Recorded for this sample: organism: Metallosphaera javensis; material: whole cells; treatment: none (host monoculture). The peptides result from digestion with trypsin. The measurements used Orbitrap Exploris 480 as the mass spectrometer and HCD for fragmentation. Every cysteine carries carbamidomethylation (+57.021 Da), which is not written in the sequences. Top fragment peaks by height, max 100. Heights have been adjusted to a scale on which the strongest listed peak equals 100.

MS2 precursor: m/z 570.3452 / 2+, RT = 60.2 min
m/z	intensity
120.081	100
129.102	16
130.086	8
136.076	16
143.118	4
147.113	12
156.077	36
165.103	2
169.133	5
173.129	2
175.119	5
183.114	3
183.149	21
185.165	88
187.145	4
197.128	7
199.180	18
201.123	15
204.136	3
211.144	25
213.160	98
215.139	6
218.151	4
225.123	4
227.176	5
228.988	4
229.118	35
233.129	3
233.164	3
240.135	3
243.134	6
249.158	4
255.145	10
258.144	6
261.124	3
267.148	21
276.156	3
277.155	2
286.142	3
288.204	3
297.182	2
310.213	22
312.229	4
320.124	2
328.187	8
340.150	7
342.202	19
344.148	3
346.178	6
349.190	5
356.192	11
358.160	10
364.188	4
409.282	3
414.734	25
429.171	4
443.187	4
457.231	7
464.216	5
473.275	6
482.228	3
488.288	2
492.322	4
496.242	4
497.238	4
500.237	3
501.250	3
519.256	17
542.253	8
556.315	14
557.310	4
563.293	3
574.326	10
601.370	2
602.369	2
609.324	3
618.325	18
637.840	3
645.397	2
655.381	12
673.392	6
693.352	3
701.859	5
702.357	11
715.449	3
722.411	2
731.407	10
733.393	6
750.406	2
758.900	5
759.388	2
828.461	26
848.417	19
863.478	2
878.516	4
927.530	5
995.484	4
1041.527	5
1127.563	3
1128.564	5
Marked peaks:
| m/z | ion |
|---|---|
| 156.077 | y_1 +H |
| 255.145 | y_2 +V |
| 356.192 | y_3 +T |
| 519.256 | y_4 +Y |
| 618.325 | y_5 +V |
| 731.407 | y_6 +L |
| 828.461 | y_7 +P |
| 414.734 | y_7^2+ |
| 927.530 | y_8 +V |
| 213.160 | b_2 +VI |
| 312.229 | b_3 +V |
| 409.282 | b_4 +P |
| 501.250 | y_4-H2O |
| 185.165 | a_2 |
| 310.213 | int(IVP) |
| 346.178 | int(VYT-H2O) |
| 364.188 | int(VYT) |
| 473.275 | int(PLVY) |
| 574.326 | int(PLVYT) |
| 673.392 | int(PLVYTV) |
| 136.076 | imm. Y |
Match: VIVPLVYTVH (prob. 99%)
Chemical formula: C56H90N12O13; Monoisotopic mass: 1138.6750 Da; Intensity explained: 41%; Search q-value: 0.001; Cleavage: one end was not made by the enzyme